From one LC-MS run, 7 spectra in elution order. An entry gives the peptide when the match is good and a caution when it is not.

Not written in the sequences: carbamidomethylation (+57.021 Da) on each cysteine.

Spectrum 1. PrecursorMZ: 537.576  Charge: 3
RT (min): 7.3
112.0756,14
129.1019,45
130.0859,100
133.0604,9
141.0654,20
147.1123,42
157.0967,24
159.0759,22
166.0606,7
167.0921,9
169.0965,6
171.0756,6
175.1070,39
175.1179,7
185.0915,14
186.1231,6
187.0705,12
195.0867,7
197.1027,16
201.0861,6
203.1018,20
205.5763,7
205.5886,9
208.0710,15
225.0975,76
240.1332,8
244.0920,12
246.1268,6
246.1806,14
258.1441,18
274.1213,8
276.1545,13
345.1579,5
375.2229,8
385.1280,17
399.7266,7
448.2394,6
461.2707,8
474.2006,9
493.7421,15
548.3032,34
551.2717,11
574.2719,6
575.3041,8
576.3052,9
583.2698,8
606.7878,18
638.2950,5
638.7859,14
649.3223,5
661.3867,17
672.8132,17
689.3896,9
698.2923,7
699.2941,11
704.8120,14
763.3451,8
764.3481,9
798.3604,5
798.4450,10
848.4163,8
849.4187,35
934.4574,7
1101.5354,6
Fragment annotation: 147.1123 y1 +K | 246.1806 y2 +V | 461.2707 y4 +SQ | 548.3032 y5 +S | 661.3867 y6 +I | 798.4450 y7 +H | 399.7266 y7^2 | 583.2698 y10^2 +M(ox)GM(diox) | 704.8120 y12^2 +DQ | 203.1018 b2 +TT | 129.1019 y1-H2O | 130.0859 y1-NH3 | 1101.5354 y10-CH4SO | 551.2717 y10-CH4SO^2 | 638.2950 y11-H2O^2 | 638.7859 y11-NH3^2 | 672.8132 y12-CH4SO^2 | 185.0915 b2-H2O | 175.1070 a2
Interpretation: TTDQM(ox)GM(diox)HISSQVK
Posterior probability: 90%
Other candidates: none in contention

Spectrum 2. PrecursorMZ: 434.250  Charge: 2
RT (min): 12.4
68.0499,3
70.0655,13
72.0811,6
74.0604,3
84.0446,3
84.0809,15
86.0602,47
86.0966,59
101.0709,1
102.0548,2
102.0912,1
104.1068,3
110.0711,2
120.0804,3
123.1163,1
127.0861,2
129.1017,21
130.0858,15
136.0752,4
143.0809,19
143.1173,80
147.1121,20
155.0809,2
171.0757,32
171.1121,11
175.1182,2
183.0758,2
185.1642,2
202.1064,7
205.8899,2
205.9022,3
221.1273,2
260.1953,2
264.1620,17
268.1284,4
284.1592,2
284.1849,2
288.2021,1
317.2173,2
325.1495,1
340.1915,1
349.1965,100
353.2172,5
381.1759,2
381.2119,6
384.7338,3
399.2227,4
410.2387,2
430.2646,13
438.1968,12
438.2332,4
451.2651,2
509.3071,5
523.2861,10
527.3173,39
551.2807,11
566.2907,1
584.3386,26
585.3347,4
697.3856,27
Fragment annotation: 147.1121 y1 +K | 430.2646 y4 +SVP | 584.3386 y6 +PG | 284.1592 b2 +(ac)-LQ | 381.2119 b3 +P | 438.2332 b4 +G | 129.1017 y1-H2O | 130.0858 y1-NH3 | 353.2172 a3 | 410.2387 a4 | 70.0655 imm P | 72.0811 imm V | 84.0446 imm Q-NH3 | 84.0809 imm K-NH3 | 86.0966 imm L/I | 101.0709 imm Q
Interpretation: (ac)-LQPGSVPK
Posterior probability: 90%
Other candidates: none in contention

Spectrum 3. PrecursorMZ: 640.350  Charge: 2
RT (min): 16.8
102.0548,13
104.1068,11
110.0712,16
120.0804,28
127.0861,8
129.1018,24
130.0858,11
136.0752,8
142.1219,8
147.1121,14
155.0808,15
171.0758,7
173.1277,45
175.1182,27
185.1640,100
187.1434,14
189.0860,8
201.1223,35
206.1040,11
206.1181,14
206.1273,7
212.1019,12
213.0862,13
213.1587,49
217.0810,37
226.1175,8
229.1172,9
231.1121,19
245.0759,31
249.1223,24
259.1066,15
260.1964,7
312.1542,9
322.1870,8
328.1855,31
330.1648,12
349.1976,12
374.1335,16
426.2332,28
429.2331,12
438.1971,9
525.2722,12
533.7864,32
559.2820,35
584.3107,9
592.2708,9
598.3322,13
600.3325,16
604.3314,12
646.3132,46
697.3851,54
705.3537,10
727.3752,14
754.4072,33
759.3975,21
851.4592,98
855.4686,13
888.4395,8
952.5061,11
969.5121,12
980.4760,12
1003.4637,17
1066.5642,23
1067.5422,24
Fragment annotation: 147.1121 y1 +K | 260.1964 y2 +L | 600.3325 y5 +PQN(deam) | 697.3851 y6 +P | 349.1976 y6^2 | 754.4072 y7 +G | 851.4592 y8 +P | 426.2332 y8^2 | 952.5061 y9 +T | 1067.5422 y10 +D | 213.1587 b2 +VL | 328.1855 b3 +D | 429.2331 b4 +T | 129.1018 y1-H2O | 130.0858 y1-NH3 | 759.3975 b8-H2O | 888.4395 b9-NH3 | 1003.4637 b10-NH3 | 185.1640 a2 | 127.0861 int PG-CO | 155.0808 int PG | 189.0860 int DT-CO | 201.1223 int LD-CO | 217.0810 int DT | 226.1175 int PQ | 229.1172 int LD | 312.1542 int LDT-H2O | 330.1648 int LDT | 438.1971 int PPQN(deam) | 592.2708 int PGPPQN(deam)
Interpretation: VLDTPGPPQN(deam)LK
Posterior probability: 50%
Other candidates: VLDTPGPPQ(deam)NLK, probability 50%
The fragments leave the site open.

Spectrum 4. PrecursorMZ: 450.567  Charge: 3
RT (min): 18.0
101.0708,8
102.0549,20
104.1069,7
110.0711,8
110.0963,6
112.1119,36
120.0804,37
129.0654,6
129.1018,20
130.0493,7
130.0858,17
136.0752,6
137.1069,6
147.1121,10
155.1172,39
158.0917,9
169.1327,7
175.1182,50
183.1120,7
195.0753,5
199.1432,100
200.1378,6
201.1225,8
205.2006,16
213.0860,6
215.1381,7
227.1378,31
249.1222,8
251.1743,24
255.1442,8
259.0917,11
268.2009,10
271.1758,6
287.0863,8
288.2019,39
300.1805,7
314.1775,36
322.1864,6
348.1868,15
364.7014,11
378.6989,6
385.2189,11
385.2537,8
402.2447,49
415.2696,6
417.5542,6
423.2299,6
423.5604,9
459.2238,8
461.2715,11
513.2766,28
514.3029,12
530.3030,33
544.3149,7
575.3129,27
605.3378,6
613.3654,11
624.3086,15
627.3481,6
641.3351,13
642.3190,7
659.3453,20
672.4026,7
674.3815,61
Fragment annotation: 175.1182 y1 +R | 288.2019 y2 +L | 402.2447 y3 +N | 530.3030 y4 +Q | 659.3453 y5 +E | 268.2009 b2 +(+26)-IK | 415.2696 b3 +F | 544.3149 b4 +E | 158.0917 y1-NH3 | 271.1758 y2-NH3 | 385.2189 y3-NH3 | 513.2766 y4-NH3 | 641.3351 y5-H2O | 642.3190 y5-NH3 | 251.1743 b2-NH3 | 627.3481 b5-CH4SO | 112.1119 a1 | 101.0708 imm Q | 102.0549 imm E | 120.0804 imm F
Interpretation: (+26)-IKFEM(ox)EQNLR
Posterior probability: 90%
Other candidates: none in contention

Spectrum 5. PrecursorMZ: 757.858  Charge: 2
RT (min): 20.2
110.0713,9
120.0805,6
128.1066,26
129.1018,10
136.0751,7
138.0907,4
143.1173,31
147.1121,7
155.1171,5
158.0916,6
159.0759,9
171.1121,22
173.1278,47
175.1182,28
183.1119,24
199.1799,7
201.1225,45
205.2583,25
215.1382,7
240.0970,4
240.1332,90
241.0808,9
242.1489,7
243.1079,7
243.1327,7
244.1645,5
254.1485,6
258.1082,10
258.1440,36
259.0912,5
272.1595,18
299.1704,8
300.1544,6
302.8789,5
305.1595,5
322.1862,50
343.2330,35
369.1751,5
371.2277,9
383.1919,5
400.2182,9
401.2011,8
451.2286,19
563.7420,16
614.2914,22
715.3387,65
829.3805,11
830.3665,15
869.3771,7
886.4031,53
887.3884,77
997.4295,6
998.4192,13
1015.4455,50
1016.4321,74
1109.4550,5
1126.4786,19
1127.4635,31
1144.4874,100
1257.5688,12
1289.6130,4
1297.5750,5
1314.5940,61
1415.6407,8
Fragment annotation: 175.1182 y1 +R | 322.1862 y2 +F | 451.2286 y3 +E | 614.2914 y4 +Y | 715.3387 y5 +T | 830.3665 y6 +N(deam) | 887.3884 y7 +G | 1016.4321 y8 +E | 1144.4874 y9 +Q | 1257.5688 y10 +L | 1314.5940 y11 +G | 1415.6407 y12 +T | 201.1225 b2 +VT | 258.1440 b3 +G | 371.2277 b4 +L | 158.0916 y1-NH3 | 305.1595 y2-NH3 | 869.3771 y7-H2O | 998.4192 y8-H2O | 1126.4786 y9-H2O | 1127.4635 y9-NH3 | 563.7420 y9-H2O^2 | 1297.5750 y11-NH3 | 183.1119 b2-H2O | 240.1332 b3-H2O | 173.1278 a2 | 343.2330 a4 | 143.1173 int GL-CO | 159.0759 int TG | 171.1121 int GL | 240.0970 int QE-H2O | 242.1489 int LQ | 254.1485 int TGL-H2O | 258.1082 int QE | 272.1595 int TGL | 299.1704 int GLQ | 400.2182 int TGLQ | 120.0805 imm F | 136.0751 imm Y
Interpretation: VTGLQEGN(deam)TYEFR
Posterior probability: 55%
Other candidates: VTGLQ(deam)EGNTYEFR, probability 45%
The fragments leave the site open.

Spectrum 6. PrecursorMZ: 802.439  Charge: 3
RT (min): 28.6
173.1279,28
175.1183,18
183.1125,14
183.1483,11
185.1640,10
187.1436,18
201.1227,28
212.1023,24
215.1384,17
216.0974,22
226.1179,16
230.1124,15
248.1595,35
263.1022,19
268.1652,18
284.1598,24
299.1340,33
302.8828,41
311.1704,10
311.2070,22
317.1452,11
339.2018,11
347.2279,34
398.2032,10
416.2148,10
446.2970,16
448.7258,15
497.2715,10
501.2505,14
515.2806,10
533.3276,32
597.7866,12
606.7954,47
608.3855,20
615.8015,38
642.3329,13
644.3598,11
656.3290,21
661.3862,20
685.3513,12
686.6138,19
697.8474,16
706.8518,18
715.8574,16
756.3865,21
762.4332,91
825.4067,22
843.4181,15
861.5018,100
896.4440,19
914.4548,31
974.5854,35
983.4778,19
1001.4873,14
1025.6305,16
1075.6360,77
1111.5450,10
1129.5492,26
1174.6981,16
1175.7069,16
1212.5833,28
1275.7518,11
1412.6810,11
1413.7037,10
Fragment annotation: 248.1595 y2 +TK | 347.2279 y3 +V | 446.2970 y4 +V | 533.3276 y5 +S | 661.3862 y6 +Q | 762.4332 y7 +T | 861.5018 y8 +V | 974.5854 y9 +L | 1075.6360 y10 +T | 1174.6981 y11 +V | 1275.7518 y12 +T | 226.1179 b3 +APG | 339.2018 b4 +L | 685.3513 b8 | 756.3865 b9 +A | 843.4181 b10 +S | 914.4548 b11 +A | 1001.4873 b12 +S | 1129.5492 b13 +Q | 215.1384 y4-NH3^2 | 644.3598 y6-NH3 | 825.4067 b10-H2O | 896.4440 b11-H2O | 983.4778 b12-H2O | 1111.5450 b13-H2O | 1212.5833 b14-H2O | 311.2070 a4 | 173.1279 int LS-CO | 183.1125 int LS-H2O | 201.1227 int LS | 212.1023 int QT-H2O | 216.0974 int SQ | 230.1124 int QT | 268.1652 int PGL | 299.1340 int SQT-H2O | 317.1452 int SQT | 416.2148 int SQTV | 1175.7069 y11 iso1
Interpretation: APGLSTTGASASQTVTLVTQSVVTK picked at isotope +1
Posterior probability: 95%
Other candidates: none in contention

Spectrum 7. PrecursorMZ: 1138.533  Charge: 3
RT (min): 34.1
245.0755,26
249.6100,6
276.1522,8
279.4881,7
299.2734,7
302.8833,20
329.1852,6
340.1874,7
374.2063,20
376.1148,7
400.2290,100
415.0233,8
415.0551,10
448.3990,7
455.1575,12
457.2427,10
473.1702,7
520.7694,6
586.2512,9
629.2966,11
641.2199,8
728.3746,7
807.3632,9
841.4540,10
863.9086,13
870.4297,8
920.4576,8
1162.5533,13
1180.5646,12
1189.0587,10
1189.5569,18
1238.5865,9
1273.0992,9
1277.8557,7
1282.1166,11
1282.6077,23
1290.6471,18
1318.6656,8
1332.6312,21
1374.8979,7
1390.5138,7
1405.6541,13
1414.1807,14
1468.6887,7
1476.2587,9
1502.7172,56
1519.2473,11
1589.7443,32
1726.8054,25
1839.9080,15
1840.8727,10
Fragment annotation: 400.2290 y3 +PQR | 629.2966 y5 +ND | 728.3746 y6 +V | 841.4540 y7 +I | 1290.6471 y12 | 1405.6541 y13 +D | 1502.7172 y14 +P | 1589.7443 y15 +S | 1726.8054 y16 +H | 863.9086 y16^2 | 1839.9080 y17 +I | 920.4576 y17^2 | 1189.0587 y21^2 | 1238.5865 y22^2 +V | 1282.1166 y23^2 +S | 1332.6312 y24^2 +T | 1414.1807 y25^2 +Y | 1519.2473 y27^2 +PL | 245.0755 b2 +ED | 376.1148 b3 +M | 473.1702 b4 +P | 586.2512 b5 +L | 1180.5646 y21-NH3^2 | 1273.0992 y23-H2O^2 | 455.1575 b4-H2O | 374.2063 int PLY | 1189.5569 y21^2 iso1 | 1282.6077 y23^2 iso1
Interpretation: EDMPLYTSVCYTIIHSPDGSGTFIVNDPQR picked at isotope +1
Posterior probability: 99%
Other candidates: none in contention

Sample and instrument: Biological source: Mus musculus. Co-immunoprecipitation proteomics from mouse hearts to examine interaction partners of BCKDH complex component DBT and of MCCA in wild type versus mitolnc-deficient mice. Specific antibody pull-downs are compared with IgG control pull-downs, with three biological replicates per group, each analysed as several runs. Heart lysates in RIPA buffer immunoprecipitated with anti-DBT, anti-MCCA or IgG on protein G beads; tryptic peptides analysed label-free by nanoLC C18 on Q Exactive HF, positive ESI, data-dependent acquisition. The sample: genotype: wild type; treatment: anti-MCCA antibody pull-down. The digesting enzyme was trypsin. How were the ions fragmented? By HCD.